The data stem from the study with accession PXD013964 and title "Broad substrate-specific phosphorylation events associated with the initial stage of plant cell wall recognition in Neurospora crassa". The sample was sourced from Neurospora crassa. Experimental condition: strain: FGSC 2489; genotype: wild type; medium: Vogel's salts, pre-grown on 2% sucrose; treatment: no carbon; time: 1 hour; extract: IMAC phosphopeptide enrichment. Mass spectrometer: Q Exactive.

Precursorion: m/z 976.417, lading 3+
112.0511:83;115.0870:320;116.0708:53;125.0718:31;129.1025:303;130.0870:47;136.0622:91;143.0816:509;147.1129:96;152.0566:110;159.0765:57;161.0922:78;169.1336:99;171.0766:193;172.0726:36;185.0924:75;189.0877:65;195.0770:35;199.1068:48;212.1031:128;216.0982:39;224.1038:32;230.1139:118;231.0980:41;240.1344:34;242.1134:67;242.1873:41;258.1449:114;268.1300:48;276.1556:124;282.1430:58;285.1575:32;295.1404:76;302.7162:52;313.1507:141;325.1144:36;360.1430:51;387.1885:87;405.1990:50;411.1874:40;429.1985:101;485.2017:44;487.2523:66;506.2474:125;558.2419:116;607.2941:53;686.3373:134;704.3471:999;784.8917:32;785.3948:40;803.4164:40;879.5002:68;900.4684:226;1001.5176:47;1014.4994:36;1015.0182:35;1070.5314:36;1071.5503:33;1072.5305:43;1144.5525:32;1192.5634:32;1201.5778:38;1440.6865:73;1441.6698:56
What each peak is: -
Top candidate: none found
Neutral mass: 2926.229 Da